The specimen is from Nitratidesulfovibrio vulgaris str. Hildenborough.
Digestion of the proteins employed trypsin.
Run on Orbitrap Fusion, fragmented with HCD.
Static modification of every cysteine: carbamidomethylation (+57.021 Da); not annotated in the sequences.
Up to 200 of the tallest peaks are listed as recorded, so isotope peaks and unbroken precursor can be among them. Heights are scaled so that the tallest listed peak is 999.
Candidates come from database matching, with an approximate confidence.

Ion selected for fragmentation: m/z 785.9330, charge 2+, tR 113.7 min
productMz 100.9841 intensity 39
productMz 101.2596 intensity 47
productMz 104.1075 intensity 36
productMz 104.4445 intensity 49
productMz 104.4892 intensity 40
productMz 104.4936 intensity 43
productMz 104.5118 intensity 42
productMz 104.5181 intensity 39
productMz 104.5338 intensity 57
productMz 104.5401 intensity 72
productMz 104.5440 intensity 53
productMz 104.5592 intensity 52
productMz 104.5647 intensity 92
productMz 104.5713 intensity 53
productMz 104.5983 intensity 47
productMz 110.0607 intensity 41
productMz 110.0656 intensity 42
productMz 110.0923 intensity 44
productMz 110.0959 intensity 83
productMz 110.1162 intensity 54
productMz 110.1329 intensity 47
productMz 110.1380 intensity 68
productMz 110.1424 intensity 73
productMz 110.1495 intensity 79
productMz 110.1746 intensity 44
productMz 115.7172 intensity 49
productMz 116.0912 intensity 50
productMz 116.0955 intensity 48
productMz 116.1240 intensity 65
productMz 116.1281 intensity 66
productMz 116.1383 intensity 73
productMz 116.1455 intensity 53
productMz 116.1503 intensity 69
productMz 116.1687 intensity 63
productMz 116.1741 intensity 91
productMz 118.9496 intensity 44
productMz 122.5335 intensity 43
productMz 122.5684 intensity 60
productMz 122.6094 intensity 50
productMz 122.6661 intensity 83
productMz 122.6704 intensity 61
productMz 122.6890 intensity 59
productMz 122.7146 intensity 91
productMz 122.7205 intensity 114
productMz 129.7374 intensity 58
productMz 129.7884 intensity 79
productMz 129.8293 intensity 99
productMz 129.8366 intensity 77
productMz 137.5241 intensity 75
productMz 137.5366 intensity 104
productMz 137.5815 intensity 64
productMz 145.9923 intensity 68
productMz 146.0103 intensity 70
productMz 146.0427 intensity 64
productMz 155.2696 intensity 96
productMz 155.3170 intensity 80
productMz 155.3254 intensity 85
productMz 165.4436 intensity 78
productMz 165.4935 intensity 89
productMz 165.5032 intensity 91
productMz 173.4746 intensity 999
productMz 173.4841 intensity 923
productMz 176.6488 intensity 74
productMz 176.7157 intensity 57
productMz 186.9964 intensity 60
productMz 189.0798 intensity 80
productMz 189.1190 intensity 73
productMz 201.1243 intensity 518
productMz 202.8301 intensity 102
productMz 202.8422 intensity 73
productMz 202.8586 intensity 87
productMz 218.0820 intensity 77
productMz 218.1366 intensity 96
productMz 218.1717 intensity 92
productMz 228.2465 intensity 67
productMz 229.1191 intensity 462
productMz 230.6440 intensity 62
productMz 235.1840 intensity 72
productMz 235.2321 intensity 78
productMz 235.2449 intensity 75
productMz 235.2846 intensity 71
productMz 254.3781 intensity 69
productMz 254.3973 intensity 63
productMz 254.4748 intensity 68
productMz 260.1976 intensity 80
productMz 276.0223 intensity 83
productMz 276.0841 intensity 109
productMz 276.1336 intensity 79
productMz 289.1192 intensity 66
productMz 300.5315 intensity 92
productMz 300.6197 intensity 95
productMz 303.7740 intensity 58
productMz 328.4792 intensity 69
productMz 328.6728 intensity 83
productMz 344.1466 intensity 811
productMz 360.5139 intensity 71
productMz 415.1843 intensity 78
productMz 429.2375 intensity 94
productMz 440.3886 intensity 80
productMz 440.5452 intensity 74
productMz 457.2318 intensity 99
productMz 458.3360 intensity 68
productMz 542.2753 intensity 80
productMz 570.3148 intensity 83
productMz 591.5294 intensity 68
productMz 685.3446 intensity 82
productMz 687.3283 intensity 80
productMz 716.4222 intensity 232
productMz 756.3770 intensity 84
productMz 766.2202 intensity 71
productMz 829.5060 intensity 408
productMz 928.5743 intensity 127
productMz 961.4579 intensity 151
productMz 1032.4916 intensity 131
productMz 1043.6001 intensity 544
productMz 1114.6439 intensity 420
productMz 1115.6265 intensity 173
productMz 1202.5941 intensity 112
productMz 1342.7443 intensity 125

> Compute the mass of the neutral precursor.
It is 1569.851 Da, since (m/z − 1.00728) × 2 gives that value.

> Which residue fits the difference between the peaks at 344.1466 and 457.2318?
The distance between the peaks is 113.0852, which fits the residue mass of leucine or isoleucine (L/I), 113.0841.

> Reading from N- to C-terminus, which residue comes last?
K, that is, lysine.

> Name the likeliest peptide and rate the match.
* VEDLADVLEEVVLK (99%)

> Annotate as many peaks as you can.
{"260.1976": "y2", "458.3360": "y4", "716.4222": "y6", "829.5060": "y7", "928.5743": "y8", "1043.6001": "y9", "1114.6439": "y10", "1342.7443": "y12", "229.1191": "b2", "344.1466": "b3", "457.2318": "b4", "201.1243": "a2", "429.2375": "a4", "415.1843": "int DLAD"}
Likely co-fragmented peptide: SASDLNVPLAAIGIAYQQGYFR, 3+, precursor 785.41. Ions: y4 542.2753, b7 687.3283, y7 961.4579, y8 1032.4916, y10 1202.5941